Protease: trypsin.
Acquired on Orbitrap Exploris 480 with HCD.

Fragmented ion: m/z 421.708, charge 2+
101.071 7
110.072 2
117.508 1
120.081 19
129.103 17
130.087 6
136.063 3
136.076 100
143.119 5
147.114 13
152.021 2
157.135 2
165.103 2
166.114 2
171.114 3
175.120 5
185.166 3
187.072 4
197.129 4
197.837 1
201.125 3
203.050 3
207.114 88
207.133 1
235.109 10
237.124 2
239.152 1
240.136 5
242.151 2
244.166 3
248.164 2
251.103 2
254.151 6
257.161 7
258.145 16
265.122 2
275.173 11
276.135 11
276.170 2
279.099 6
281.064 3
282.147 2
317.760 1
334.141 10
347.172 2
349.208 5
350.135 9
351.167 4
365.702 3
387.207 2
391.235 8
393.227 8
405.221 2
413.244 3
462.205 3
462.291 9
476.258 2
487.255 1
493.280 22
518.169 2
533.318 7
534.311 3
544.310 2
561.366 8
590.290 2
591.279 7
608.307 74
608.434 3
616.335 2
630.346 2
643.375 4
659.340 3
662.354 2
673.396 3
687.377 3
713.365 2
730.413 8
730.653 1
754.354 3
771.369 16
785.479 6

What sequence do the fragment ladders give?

For the precursor at m/z 421.708 in charge state 2+, the neutral mass is 841.401 Da.

In the y series, reading runs from the C-terminus and begins at water plus a proton (19.018):
y1 147.114: +128.096 = K
y2 275.173: +128.059 = Q
y4 493.280: +218.107 = a mass that would fit A + F
y5 608.307: +115.027 = D
y6 771.369: +163.062 = Y
From the last y ion up to MH+: 71.04 = A

Here is the b series, read from the N-terminus and starting from a proton (1.007):
b2 235.109: +234.102 = a mass that would fit A + Y, or F + S, or H + P
b3 350.135: +115.026 = D

From these steps alone: AYD[218.107 Da]QK.

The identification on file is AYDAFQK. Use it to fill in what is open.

AF weighs 218.106, for the gap of 218.107.
Whole peptide: calculated 841.397 Da, measured 841.401.

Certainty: 0.98
Peak assignments:
- 147.11: y1
- 275.17: y2
- 493.28: y4
- 608.31: y5
- 771.37: y6
- 235.11: b2
- 350.14: b3
- 129.10: y1-H2O
- 130.09: y1-NH3
- 257.16: y2-H2O
- 258.15: y2-NH3
- 590.29: y5-H2O
- 591.28: y5-NH3
- 207.11: a2
- 187.07: internal-DA
- 251.10: internal-YD-CO
- 276.14: internal-FQ
- 279.10: internal-YD
- 334.14: internal-DAF
- 347.17: internal-AFQ
- 101.07: imm Q
- 120.08: imm F
- 136.08: imm Y